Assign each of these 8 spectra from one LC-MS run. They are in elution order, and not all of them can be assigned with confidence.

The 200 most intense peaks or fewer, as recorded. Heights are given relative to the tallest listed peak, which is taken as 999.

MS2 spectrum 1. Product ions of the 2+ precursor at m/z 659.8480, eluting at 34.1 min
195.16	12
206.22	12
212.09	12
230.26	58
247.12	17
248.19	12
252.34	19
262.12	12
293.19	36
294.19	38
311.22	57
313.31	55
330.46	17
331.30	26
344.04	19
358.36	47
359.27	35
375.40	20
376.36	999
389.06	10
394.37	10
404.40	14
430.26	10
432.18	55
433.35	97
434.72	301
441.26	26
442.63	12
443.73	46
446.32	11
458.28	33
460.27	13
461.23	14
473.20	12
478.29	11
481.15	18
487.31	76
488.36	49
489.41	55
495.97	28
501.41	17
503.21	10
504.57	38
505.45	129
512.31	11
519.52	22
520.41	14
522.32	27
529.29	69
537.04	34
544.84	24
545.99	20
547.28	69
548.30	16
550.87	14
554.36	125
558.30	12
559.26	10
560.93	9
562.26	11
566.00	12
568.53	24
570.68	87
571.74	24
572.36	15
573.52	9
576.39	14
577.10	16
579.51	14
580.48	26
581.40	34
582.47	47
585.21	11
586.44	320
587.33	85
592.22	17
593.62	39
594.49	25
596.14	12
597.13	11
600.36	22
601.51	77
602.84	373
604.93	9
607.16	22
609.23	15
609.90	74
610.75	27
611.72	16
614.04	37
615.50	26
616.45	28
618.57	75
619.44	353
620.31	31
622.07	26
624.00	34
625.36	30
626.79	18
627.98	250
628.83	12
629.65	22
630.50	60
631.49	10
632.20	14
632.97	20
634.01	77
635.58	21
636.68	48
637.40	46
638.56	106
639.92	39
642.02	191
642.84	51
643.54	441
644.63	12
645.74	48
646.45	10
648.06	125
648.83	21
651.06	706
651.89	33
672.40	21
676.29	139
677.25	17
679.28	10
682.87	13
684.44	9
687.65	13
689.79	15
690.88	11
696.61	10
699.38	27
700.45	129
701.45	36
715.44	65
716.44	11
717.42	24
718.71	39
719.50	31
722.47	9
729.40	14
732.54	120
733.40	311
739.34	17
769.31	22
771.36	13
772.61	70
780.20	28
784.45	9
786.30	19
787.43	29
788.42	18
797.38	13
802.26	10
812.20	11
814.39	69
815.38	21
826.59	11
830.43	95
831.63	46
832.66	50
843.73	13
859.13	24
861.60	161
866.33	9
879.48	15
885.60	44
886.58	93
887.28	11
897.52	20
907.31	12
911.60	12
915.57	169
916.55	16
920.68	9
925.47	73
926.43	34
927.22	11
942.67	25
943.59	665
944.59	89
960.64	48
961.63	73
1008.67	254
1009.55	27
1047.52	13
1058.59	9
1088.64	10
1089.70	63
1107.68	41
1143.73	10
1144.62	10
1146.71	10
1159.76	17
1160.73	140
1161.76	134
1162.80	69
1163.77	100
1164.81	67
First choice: NPVM(+15.99)ELNEK(+229.16) 99%
Chemical formula: C53[13C]4H96N13[15N]O19S
Monoisotopic mass: 1317.6801 Da
Stretches of unproven order: none
Assignments:
293.19,b3-H2O
294.19,b3-NH3
311.22,b3
376.36,y1
441.26,b4-NH3
458.28,b4
505.45,y2
554.36,y7^2
602.84,y8^2
619.44,y3
620.31,y3 M+1
651.06,precursor-H2O^2
700.45,b6
701.45,b6 M+1
732.54,y4
814.39,b7
815.38,b7 M+1
861.60,y5
915.57,a8
925.47,b8-H2O
943.59,b8
944.59,b8 M+1
1008.67,y6
1009.55,y6 M+1
1089.70,y7-H2O
1107.68,y7

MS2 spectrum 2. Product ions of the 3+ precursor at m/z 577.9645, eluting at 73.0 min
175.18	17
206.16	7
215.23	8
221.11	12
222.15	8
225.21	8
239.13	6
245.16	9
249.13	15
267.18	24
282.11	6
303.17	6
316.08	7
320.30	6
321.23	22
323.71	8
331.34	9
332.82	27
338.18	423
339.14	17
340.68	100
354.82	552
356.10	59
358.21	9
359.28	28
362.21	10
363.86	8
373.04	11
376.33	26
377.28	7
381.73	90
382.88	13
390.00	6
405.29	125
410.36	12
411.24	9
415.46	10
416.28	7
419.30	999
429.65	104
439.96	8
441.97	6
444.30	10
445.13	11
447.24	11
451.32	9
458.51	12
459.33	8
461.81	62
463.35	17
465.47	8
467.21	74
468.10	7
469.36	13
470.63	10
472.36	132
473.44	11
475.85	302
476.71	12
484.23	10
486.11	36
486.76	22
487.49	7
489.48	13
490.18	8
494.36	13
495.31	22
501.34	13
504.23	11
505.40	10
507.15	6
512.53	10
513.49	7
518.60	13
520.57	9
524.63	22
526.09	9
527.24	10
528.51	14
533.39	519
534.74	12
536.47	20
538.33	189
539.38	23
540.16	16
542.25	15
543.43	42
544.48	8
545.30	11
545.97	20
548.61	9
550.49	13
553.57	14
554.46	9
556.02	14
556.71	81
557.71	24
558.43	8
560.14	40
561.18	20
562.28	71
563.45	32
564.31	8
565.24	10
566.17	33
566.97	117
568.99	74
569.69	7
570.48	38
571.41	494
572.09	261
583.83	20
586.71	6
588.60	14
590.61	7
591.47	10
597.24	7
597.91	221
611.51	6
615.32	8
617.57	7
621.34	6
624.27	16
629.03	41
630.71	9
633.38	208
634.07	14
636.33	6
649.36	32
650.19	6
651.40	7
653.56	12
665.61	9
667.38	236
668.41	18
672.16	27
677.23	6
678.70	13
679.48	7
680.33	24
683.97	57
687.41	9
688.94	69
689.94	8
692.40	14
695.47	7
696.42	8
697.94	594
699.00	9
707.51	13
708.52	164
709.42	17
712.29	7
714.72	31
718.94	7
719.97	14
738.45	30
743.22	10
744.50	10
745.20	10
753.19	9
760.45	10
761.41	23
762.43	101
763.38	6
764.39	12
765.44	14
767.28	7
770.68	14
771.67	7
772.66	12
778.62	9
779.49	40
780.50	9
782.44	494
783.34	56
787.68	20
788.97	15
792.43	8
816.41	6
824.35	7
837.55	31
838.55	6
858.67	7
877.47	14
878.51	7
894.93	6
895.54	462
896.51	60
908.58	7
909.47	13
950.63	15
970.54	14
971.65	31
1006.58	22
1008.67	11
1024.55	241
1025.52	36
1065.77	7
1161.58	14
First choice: (+229.16)-Q(+0.98)LVHELDEAEYR 99%
Chemical formula: C73[13C]4H119N18[15N]O26
Monoisotopic mass: 1730.8678 Da
Stretches of unproven order: none
Assignments:
321.23,y2-NH3
338.18,y2
354.82,b4^2
359.28,b1
419.30,b5^2
467.21,y3
468.10,y3 M+1
472.36,b2
473.44,b2 M+1
475.85,b6^2
533.39,b7^2
538.33,y4
539.38,y4 M+1
543.43,a3
571.41,b3
572.09,precursor-H2O^3
597.91,b8^2
633.38,b9^2
649.36,y5-H2O
650.19,y5-H2O M+1
667.38,y5
668.41,y5 M+1
688.94,b10-H2O^2
697.94,b10^2
708.52,b4
709.42,b4 M+1
779.49,b11^2
782.44,y6
783.34,y6 M+1
837.55,b5
838.55,b5 M+1
895.54,y7
896.51,y7 M+1
1024.55,y8
1025.52,y8 M+1

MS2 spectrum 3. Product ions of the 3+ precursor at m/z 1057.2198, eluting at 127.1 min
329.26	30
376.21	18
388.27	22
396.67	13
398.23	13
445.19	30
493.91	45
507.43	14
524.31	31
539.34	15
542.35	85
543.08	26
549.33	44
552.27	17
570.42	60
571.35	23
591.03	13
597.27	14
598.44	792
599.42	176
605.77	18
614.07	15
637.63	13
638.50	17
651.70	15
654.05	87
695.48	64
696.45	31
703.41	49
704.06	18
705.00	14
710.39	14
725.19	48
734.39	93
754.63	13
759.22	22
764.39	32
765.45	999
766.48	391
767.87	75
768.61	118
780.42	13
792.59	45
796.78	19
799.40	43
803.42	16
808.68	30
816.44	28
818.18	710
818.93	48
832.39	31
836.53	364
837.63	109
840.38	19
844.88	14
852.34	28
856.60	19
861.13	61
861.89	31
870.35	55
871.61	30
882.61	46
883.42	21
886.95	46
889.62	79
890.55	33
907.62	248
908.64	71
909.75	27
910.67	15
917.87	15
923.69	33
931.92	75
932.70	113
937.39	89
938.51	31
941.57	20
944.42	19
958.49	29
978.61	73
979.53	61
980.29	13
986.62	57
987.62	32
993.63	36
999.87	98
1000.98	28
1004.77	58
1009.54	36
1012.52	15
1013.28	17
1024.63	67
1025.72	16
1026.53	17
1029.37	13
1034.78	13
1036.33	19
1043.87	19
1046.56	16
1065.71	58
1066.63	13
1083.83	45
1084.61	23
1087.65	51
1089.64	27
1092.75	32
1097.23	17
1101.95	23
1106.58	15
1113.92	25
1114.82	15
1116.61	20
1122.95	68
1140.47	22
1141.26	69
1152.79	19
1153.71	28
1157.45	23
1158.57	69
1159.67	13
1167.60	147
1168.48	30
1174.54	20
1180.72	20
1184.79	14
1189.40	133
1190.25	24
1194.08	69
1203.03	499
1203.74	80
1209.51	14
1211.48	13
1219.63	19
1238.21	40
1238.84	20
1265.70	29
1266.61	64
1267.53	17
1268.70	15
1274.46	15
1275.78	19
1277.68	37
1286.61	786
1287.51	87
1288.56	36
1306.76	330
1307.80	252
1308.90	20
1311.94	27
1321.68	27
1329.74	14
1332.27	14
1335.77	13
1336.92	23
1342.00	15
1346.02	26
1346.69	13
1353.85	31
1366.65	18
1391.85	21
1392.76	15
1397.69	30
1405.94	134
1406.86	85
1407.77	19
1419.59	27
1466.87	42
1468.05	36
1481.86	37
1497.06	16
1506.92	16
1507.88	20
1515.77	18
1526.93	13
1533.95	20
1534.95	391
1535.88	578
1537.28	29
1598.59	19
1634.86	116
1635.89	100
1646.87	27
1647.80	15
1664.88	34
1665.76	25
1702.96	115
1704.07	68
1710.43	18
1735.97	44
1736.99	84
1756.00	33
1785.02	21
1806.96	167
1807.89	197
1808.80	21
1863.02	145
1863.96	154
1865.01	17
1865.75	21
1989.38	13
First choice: (+229.16)-ASPLPPPPPPPGAEPAC(+57.02)PGSSAAAPEYK(+229.16) isolated at M+1 99%
Chemical formula: C138[13C]8H224N32[15N]2O42S
Monoisotopic mass: 3167.6367 Da
Stretches of unproven order: A1-S2, P3-L4, P10-A13, P15-A16, P18-S21, P25-K28
Assignments:
388.27,b2
542.35,b9^2
598.44,b4
599.42,b4 M+1
654.05,y11^2
695.48,b5
696.45,b5 M+1
765.45,y4
766.48,y4 M+1
792.59,b6
818.18,y14^2
836.53,y5
837.63,y5 M+1
871.61,b7-H2O
882.61,y15^2
889.62,b7
907.62,y6
908.64,y6 M+1
978.61,y7
986.62,b8
987.62,b8 M+1
1189.40,y22^2
1203.03,b24^2
1286.61,y24^2
1306.76,y11
1307.80,y11 M+1
1405.94,b13
1406.86,b13 M+1
1466.87,y12
1468.05,y12 M+1
1534.95,b14
1634.86,y14
1635.89,y14 M+1
1702.96,b16
1704.07,b16 M+1
1863.02,b17
1863.96,b17 M+1

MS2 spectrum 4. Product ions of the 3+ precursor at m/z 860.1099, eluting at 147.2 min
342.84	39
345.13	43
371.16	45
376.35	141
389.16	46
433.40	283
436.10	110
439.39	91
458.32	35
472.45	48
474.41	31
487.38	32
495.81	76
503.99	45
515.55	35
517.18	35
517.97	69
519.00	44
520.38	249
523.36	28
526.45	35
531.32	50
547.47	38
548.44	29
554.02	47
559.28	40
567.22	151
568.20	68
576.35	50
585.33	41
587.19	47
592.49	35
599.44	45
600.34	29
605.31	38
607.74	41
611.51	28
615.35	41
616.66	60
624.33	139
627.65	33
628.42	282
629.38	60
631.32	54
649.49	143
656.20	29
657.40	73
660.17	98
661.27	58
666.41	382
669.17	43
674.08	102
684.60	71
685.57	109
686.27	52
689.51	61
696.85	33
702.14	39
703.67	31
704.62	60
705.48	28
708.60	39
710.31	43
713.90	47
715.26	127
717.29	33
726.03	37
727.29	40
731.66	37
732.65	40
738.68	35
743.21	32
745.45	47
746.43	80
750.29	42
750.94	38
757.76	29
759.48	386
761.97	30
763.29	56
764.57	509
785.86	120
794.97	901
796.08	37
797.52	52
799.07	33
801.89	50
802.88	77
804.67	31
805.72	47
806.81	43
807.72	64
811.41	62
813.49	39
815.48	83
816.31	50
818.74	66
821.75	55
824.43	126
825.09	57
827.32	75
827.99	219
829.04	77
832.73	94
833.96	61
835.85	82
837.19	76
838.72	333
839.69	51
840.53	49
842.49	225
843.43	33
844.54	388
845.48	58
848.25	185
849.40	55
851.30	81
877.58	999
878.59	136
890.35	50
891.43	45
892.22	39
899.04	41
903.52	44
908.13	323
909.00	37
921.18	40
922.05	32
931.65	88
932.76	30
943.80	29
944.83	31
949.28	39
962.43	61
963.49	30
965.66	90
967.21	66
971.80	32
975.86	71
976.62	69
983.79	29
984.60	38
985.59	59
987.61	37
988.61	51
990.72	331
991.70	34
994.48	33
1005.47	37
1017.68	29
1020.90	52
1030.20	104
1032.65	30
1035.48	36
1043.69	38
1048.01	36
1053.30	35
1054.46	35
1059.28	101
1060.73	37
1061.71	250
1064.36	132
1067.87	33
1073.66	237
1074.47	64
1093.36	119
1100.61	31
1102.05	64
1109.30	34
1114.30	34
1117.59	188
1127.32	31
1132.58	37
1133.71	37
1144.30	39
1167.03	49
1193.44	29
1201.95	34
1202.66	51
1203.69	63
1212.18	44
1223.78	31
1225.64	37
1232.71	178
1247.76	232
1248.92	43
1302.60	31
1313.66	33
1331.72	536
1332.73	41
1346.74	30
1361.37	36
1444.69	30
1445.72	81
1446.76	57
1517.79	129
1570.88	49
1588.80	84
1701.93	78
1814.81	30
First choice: (+229.16)-DLGLSESGEDVN(+0.98)AAILDESGK(+229.16) 90%
Chemical formula: C103[13C]8H182N24[15N]2O43
Monoisotopic mass: 2577.3063 Da
Stretches of unproven order: D1-L2, G3-L4, S5-E6, E9-D10
Assignments:
376.35,y1
433.40,y2
439.39,y6^2
458.32,b2
487.38,a3
520.38,y3
567.22,y9^2
624.33,y10^2
628.42,b4
629.38,b4 M+1
649.49,y4
666.41,b11^2
674.08,y11^2
759.48,b13^2
764.57,y5
794.97,b14^2
815.48,y14-H2O^2
824.43,y14^2
842.49,b15-H2O^2
844.54,b6
845.48,b6 M+1
877.58,y6
878.59,y6 M+1
908.13,b16^2
931.65,b7
965.66,b17^2
988.61,b8
990.72,y7
991.70,y7 M+1
1030.20,b18^2
1043.69,y8-H2O
1061.71,y8
1073.66,b19^2
1093.36,b20-H2O^2
1117.59,b9 or y20^2
1232.71,b10
1247.76,y10
1248.92,y10 M+1
1331.72,b11
1332.73,b11 M+1
1346.74,y11
1517.79,b13
1588.80,b14
1701.93,b15

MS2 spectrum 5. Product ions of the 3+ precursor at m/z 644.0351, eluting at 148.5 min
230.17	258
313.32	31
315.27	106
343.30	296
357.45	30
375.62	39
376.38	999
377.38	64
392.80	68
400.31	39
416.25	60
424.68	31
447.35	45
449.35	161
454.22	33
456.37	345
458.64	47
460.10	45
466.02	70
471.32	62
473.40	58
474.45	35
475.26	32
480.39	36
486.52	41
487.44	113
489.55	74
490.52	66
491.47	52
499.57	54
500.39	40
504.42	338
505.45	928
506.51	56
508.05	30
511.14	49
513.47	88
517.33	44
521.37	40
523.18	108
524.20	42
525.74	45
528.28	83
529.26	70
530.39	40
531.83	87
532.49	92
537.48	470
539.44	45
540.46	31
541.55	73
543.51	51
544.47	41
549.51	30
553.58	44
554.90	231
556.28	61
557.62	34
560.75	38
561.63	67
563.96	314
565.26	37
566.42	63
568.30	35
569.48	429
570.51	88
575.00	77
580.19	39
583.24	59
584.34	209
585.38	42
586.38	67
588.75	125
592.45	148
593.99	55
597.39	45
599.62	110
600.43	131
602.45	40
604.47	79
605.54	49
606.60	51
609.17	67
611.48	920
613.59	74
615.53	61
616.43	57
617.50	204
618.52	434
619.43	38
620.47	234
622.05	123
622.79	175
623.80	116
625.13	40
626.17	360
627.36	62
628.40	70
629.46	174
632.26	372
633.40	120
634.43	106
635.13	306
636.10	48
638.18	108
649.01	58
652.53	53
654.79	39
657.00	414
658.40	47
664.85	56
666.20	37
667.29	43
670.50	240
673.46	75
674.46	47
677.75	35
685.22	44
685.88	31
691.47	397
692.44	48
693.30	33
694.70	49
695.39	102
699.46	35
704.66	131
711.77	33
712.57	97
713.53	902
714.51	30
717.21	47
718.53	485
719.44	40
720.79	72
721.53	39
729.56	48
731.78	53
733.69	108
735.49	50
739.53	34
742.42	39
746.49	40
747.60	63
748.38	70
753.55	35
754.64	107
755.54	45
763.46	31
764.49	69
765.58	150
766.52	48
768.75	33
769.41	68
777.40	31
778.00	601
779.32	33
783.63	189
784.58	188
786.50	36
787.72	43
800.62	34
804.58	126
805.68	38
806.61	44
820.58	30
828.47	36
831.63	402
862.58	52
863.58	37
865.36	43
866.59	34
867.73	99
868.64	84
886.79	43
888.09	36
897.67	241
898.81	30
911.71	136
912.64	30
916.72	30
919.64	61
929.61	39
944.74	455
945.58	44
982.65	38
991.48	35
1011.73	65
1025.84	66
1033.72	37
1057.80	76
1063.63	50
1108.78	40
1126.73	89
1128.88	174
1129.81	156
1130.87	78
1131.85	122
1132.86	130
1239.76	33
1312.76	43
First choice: (+229.16)-VAAIEALNDGELQ(+0.98)K(+229.16) 98%
Chemical formula: C79[13C]8H146N18[15N]2O28
Monoisotopic mass: 1929.0825 Da
Stretches of unproven order: V1-A2, I4-L7
Assignments:
376.38,y1
377.38,y1 M+1
400.31,b2
449.35,b7^2
471.32,b3
487.44,y2-H2O
505.45,y2
554.90,b9-H2O^2
563.96,b9^2
592.45,b10^2
600.43,y9-H2O^2 or y3-H2O
618.52,y3
619.43,y3 M+1
638.18,precursor-H2O^3
657.00,b11^2
704.66,b12-H2O^2
713.53,b5 or b12^2
747.60,y4
778.00,b13^2
804.58,y5
805.68,y5 M+1
897.67,b7
898.81,b7 M+1
919.64,y6
1011.73,b8
1033.72,y7
1126.73,b9
1312.76,b11

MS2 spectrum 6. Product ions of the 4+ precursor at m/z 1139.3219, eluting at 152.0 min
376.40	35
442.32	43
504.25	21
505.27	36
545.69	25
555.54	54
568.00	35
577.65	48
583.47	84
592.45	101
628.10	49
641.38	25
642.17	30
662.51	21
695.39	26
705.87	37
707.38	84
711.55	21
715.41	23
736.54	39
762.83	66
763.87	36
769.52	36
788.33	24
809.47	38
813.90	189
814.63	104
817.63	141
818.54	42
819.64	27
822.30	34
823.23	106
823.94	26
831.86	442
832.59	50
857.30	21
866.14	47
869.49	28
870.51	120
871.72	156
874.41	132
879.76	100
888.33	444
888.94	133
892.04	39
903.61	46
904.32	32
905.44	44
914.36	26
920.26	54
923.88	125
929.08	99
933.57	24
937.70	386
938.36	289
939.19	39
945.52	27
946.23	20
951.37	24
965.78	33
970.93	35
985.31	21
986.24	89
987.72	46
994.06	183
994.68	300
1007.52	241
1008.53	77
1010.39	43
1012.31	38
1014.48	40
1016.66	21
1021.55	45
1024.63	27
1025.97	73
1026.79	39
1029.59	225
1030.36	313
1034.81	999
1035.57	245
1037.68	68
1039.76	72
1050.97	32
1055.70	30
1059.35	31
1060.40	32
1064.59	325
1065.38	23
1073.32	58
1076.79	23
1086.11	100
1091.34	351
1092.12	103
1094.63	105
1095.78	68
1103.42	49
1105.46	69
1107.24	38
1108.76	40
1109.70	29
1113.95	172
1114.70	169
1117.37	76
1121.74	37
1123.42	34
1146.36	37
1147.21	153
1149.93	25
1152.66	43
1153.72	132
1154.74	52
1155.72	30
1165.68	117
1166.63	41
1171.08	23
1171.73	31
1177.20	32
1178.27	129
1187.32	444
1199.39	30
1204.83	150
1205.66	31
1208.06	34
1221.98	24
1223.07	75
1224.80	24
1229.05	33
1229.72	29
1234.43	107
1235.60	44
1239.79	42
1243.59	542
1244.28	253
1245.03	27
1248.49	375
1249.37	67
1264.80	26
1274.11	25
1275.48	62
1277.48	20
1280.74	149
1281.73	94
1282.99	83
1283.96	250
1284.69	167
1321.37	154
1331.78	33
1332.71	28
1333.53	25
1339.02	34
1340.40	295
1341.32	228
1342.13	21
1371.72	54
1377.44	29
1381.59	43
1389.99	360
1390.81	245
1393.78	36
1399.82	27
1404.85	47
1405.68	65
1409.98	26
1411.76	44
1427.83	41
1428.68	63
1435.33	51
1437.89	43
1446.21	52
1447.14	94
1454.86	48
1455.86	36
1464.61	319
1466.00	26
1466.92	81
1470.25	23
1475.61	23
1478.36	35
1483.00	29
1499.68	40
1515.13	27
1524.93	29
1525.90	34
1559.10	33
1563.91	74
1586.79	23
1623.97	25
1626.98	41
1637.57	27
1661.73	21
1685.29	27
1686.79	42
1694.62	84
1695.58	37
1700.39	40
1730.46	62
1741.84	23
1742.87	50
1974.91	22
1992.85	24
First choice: (+229.16)-LVLGTHTSDEQNHLVIASVQLPN(+0.98)DDAQFDASHYDSEK(+229.16) isolated at M+1 20%; or (+229.16)-LVLGTHTSDEQN(+0.98)HLVIASVQLPNDDAQFDASHYDSEK(+229.16) isolated at M+1 20%; or (+229.16)-LVLGTHTSDEQNHLVIASVQ(+0.98)LPNDDAQFDASHYDSEK(+229.16) isolated at M+1 20%; or (+229.16)-LVLGTHTSDEQ(+0.98)NHLVIASVQLPNDDAQFDASHYDSEK(+229.16) isolated at M+1 15%
Assignments (first sequence):
376.40,y1
442.32,b2
505.27,y2
555.54,b3
583.47,y8^2
592.45,y3
707.38,y4
813.90,y12^2
831.86,b13^2
870.51,y5
871.72,y13^2
888.33,b14^2 or y22-H2O^3
929.08,y14^2
937.70,b15^2
938.36,b24^3
994.06,b16^2
1007.52,y6
1008.53,y6 M+1
1029.59,b17^2
1034.81,y16^2
1091.34,y27^3
1094.63,y7
1095.78,y7 M+1
1153.72,b9
1154.74,b9 M+1
1165.68,y8
1166.63,y8 M+1
1234.43,b21-H2O^2
1243.59,b21^2
1248.49,y20^2
1280.74,y9
1281.73,y9 M+1
1283.96,y21^2
1321.37,b34^3
1340.40,b23-H2O^2 or y22^2
1389.99,y23^2
1447.14,y24^2
1464.61,b25^2
1524.93,b12
1525.90,b12 M+1
1741.84,y13

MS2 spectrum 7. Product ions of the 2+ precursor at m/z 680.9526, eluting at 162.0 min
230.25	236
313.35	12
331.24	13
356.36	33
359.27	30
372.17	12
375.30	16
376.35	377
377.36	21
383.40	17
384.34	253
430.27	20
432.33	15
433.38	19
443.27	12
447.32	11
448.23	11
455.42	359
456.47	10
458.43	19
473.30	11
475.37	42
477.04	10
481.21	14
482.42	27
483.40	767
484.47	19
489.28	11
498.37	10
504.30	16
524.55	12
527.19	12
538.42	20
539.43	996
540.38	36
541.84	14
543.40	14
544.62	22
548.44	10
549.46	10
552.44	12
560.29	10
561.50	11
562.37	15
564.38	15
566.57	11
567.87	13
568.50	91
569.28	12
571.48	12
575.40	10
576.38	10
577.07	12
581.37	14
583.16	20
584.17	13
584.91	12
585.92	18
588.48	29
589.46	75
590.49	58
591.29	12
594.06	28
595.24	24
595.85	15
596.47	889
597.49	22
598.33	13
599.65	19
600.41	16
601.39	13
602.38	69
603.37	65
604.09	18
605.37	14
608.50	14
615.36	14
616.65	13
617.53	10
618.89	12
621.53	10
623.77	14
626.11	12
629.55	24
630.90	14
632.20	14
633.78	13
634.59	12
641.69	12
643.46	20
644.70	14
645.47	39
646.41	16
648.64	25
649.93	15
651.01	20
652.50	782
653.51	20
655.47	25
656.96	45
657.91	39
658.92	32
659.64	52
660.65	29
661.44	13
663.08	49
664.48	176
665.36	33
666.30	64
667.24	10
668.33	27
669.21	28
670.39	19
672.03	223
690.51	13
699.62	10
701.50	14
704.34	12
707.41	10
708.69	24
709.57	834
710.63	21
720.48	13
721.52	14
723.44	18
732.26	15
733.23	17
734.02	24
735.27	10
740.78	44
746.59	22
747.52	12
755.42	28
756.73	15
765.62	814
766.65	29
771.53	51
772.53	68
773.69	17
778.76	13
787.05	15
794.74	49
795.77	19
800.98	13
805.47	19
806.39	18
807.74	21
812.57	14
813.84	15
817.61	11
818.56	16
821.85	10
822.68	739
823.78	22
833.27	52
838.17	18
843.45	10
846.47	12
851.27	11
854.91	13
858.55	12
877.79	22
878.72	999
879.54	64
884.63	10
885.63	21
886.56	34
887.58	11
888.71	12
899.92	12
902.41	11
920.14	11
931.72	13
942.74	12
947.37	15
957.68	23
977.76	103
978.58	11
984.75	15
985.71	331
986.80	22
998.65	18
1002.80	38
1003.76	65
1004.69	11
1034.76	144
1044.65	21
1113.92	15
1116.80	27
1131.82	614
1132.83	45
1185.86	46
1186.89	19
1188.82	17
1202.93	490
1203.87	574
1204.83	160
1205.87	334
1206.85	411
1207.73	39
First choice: (+229.16)-PGVLLIYK(+229.16) 99%
Chemical formula: C61[13C]8H115N11[15N]2O14
Monoisotopic mass: 1359.8896 Da
Stretches of unproven order: none
Assignments:
356.36,a2
376.35,y1
377.36,y1 M+1
384.34,b2
455.42,a3
483.40,b3
484.47,b3 M+1
539.43,y2
540.38,y2 M+1
568.50,a4
596.47,b4
597.49,b4 M+1
652.50,y3
653.51,y3 M+1
672.03,precursor-H2O^2
709.57,b5
710.63,b5 M+1
765.62,y4
766.65,y4 M+1
822.68,b6
823.78,b6 M+1
878.72,y5
879.54,y5 M+1
957.68,a7
977.76,y6
978.58,y6 M+1
985.71,b7
986.80,b7 M+1
1034.76,y7

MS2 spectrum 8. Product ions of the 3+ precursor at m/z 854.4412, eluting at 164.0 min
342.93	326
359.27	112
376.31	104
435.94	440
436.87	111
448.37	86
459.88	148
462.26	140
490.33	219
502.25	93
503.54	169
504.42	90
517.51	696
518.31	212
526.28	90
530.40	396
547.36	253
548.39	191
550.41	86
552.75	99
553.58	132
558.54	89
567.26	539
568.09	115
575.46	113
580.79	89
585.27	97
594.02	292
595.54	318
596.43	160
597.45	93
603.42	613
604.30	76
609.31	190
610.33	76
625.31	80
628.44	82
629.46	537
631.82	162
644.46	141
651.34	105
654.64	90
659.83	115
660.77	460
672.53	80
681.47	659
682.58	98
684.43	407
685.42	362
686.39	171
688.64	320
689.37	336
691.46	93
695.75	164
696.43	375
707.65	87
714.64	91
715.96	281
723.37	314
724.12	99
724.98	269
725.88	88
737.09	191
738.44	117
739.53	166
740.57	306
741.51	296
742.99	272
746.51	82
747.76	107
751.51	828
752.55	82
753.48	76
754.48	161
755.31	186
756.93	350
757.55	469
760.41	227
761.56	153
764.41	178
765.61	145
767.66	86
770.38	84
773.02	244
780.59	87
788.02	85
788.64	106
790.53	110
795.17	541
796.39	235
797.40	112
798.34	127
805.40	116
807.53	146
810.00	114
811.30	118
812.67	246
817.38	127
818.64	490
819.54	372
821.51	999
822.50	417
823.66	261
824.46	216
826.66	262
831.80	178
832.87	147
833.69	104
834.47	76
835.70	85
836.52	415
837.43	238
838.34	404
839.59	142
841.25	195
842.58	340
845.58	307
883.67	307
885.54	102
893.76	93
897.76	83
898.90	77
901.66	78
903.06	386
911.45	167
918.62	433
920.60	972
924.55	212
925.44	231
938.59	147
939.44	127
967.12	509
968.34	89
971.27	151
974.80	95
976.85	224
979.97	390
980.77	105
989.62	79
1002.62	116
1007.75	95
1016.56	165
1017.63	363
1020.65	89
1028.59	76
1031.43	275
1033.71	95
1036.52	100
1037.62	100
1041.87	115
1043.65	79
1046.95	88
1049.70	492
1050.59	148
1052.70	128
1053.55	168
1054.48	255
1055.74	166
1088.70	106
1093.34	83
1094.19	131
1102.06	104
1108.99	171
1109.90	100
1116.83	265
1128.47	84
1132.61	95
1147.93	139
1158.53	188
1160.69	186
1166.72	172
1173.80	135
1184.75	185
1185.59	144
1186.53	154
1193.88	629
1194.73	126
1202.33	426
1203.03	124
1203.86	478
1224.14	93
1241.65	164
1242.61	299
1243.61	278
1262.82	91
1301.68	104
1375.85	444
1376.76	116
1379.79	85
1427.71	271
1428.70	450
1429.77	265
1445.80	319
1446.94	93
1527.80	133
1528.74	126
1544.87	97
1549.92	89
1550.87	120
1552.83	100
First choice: (+229.16)-EMIPFAVVGSDHEYQVN(-17.03)GK(+229.16) 75%
Assignments:
359.27,b1
376.31,y1
490.33,b2
530.40,y3
575.46,a3
603.42,b3
604.30,b3 M+1
629.46,y4
672.53,a4
688.64,b11^2
723.37,y11^2
739.53,y5-H2O
756.93,b12^2
757.55,y5
773.02,y12^2
821.51,b13^2
901.66,b6-NH3
903.06,b14^2
918.62,b6
920.60,y6
967.12,b15^2
979.97,y16^2
989.62,a7
1016.56,b16^2
1017.63,b7
1049.70,y7
1050.59,y7 M+1
1173.80,b9
1301.68,y9
1375.85,b11
1376.76,b11 M+1
1445.80,y11
1446.94,y11 M+1
1544.87,y12

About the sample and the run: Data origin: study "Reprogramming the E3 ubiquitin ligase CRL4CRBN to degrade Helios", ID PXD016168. The sample comes from Homo sapiens. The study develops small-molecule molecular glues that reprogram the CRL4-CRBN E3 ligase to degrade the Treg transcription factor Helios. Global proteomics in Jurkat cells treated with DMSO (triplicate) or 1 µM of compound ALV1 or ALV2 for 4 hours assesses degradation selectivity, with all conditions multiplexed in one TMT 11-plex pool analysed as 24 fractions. Sample details: run type: fraction series; strain: Jurkat; material: cells; health: T-cell acute lymphoblastic leukemia cell line; time: 4 hours; tmt channels: vehicle (DMSO) x3, ALV1 1 µM, ALV2 1 µM; fraction: 18. Protease used: trypsin. Which instrument and fragmentation? Orbitrap Fusion Lumos and CID. The fragment scans are low resolution (about ±0.5 m/z).